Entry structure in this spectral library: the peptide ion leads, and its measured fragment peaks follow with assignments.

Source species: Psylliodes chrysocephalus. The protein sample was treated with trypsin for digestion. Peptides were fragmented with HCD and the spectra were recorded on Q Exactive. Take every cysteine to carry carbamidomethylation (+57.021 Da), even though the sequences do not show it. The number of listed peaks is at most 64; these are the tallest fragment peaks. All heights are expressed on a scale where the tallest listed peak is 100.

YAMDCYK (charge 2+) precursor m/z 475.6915
70.066	11	?
72.081	6	?
74.061	4	?
84.045	3	?
84.081	6	immonium K-17
86.097	27	?
101.071	4	?
104.053	9	immonium M
115.087	1	?
119.050	2	?
119.082	1	?
120.081	3	?
129.103	8	y1-18
130.086	3	y1-17
133.043	1	immonium C(cam)
136.076	100	immonium Y
147.044	1	?
147.113	12	y1
159.092	1	?
169.133	2	?
175.119	4	?
180.102	6	?
186.124	1	?
193.098	1	?
197.128	3	?
199.180	3	?
201.124	1	?
207.113	32	a2
215.139	3	?
221.129	4	?
226.118	2	?
227.175	1	?
235.108	12	b2
242.151	1	?
248.160	1	?
249.160	32	?
261.126	1	?
275.207	1	?
277.156	7	?
288.202	1	?
310.175	4	y2
337.692	1	?
360.152	1	?
407.105	4	MDC internal
409.707	1	?
426.229	10	?
433.239	4	?
444.232	3	?
466.708	1	?
470.205	6	y3
506.263	6	?
561.296	2	?
568.321	1	?
569.304	3	?
585.233	6	y4
634.352	3	?
674.384	19	?
691.337	4	?
707.363	1	?
716.275	13	y5
754.400	1	?
787.314	10	y6
787.461	2	?
How sure: almost certain

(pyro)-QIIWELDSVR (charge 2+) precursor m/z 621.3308
86.097	100	immonium L/I
86.102	3	?
104.053	3	?
120.081	24	?
129.102	8	?
130.065	2	?
132.080	4	?
136.075	9	?
141.102	4	?
147.112	8	?
153.103	11	?
157.132	3	?
159.092	66	immonium W
159.107	3	?
170.060	7	?
175.119	13	y1
179.047	2	?
185.128	2	?
187.071	2	?
187.144	4	?
197.128	7	a2
199.180	3	?
201.104	9	?
201.123	6	LD-28 internal
211.143	2	?
215.139	3	?
216.101	3	?
229.118	3	LD internal
234.145	2	?
244.165	8	?
249.159	2	?
272.173	2	?
274.117	3	?
274.187	3	y2
275.121	3	?
288.131	2	?
298.141	2	?
299.102	7	?
300.171	12	IW internal
304.111	2	?
305.104	3	?
310.211	3	a3
316.129	17	WE internal
338.209	5	b3
347.225	3	?
360.223	3	?
361.219	17	y3
398.192	14	?
444.214	8	y7-17^2+
452.727	4	y7^2+
469.230	3	?
476.246	20	y4
524.288	15	b4
589.330	45	y5
643.409	10	?
700.359	7	y6-18
718.374	60	y6
772.449	9	?
807.391	2	?
816.384	6	?
843.485	13	?
881.903	8	?
904.453	39	y7
964.531	2	?
How sure: almost certain

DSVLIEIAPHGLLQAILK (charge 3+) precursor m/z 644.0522
136.076	47	?
147.113	16	y1
159.092	9	?
175.071	18	a2
175.119	6	?
185.056	9	b2-18
185.165	14	VL-28 internal
199.181	18	LI-28 internal
203.066	25	b2
213.160	9	VL internal
215.139	13	IE-28 internal
227.176	15	LI internal
235.120	8	PH internal
243.134	32	IE internal
256.129	10	?
260.197	24	y2
274.141	6	a3
277.119	15	?
284.124	100	b3-18
302.135	65	b3
313.116	6	?
314.172	7	EIA internal
356.218	35	LIE internal
372.104	5	?
373.280	5	y3
391.161	7	?
415.219	26	b4
427.253	13	IEIA internal
440.179	6	?
444.317	5	y4
446.272	9	?
460.180	7	?
469.300	5	LIEI internal
496.816	34	y9^2+
501.808	19	?
536.338	18	?
545.343	53	y10^2+
561.297	11	?
580.862	24	y11^2+
637.405	21	y12^2+
660.368	16	?
685.465	5	y6
692.921	21	y13-18^2+
701.925	41	y13^2+
717.400	7	?
730.856	8	?
731.368	5	?
758.468	56	y14^2+
802.356	7	?
815.011	26	y15^2+
830.490	8	?
846.449	15	?
847.448	22	?
855.565	21	y8
901.523	5	?
943.574	7	?
992.624	9	y9
1010.515	7	?
1030.560	5	?
1089.677	52	y10
1143.655	8	?
1160.713	13	y11
1256.738	9	?
1369.805	5	?
How sure: almost certain

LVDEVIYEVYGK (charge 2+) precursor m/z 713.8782
101.071	6	?
110.072	3	?
120.081	8	?
129.102	7	y1-18
130.087	3	y1-17
136.076	7	immonium Y
147.113	9	y1
157.134	5	?
166.086	5	?
173.128	17	?
175.087	4	?
175.119	3	?
183.113	3	?
185.128	5	?
185.165	100	a2
186.124	3	y2-18
201.123	22	EV-28 internal
204.134	13	y2
213.160	35	b2
215.102	4	VD internal
215.138	3	?
216.098	5	?
217.081	4	DE-28 internal
228.134	4	?
229.118	6	EV internal
245.077	20	DE internal
263.139	4	VY internal
277.154	4	IY internal
293.113	5	YE internal
299.171	5	?
306.160	6	?
326.172	5	?
328.186	18	b3
334.154	10	?
344.145	29	VDE internal
358.160	3	?
363.165	7	?
367.197	28	y3
392.182	7	YEV internal
406.197	8	IYE internal
429.235	6	a4
443.210	5	VDEV internal
457.229	26	b4
462.213	4	?
466.266	15	y4
505.267	8	EVIY internal
528.304	4	a5
556.299	7	b5
595.308	11	y5
604.333	3	?
620.295	4	?
749.336	9	?
758.372	27	y6
825.419	3	?
848.400	5	?
871.456	32	y7
900.543	9	?
970.524	14	y8
1014.586	4	?
1099.566	7	y9
1112.562	5	?
1214.594	37	y10
1225.640	4	?
1313.670	4	y11
How sure: almost certain

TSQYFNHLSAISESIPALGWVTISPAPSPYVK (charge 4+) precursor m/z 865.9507
244.109	6	GW internal
246.091	5	?
263.139	6	YV internal
282.181	17	IPA internal
286.103	28	SES-18 internal
304.115	10	SES internal
339.203	14	PALG internal
345.695	5	y6^2+
399.186	7	?
426.214	5	?
429.740	15	y8^2+
473.256	8	y9^2+
497.288	18	?
506.298	26	y4
525.283	22	PALGW internal
539.306	5	?
544.275	6	PSPYV internal
566.263	8	b10-18^2+
575.267	12	b10^2+
588.284	6	?
596.365	5	?
617.816	8	?
624.352	21	PALGWV internal
631.812	10	b11^2+
666.325	6	b12-18^2+
675.328	8	b12^2+
690.384	45	y6
707.389	23	?
712.370	7	?
725.402	12	?
730.850	7	b13-18^2+
761.424	9	y7
765.360	6	?
774.361	31	b14-18^2+
783.364	12	b14^2+
799.395	5	?
820.475	9	?
830.906	6	b15-18^2+
838.482	5	?
858.473	100	y8
891.993	20	y17^2+
907.510	6	?
925.513	11	?
945.505	85	y9
991.462	10	b8
1058.593	18	y10
1078.497	9	b9
1093.585	5	?
1131.523	9	b10-18
1149.536	27	b10
1159.638	40	y11
1161.622	6	?
1184.609	11	?
1210.608	6	?
1211.617	7	?
1258.706	16	y12
1262.618	37	b11
1444.779	6	y13
1485.724	5	?
1501.808	8	y14
1547.716	18	b14-18
1565.712	7	b14
1660.799	17	b15-18
1678.814	16	b15
How sure: almost certain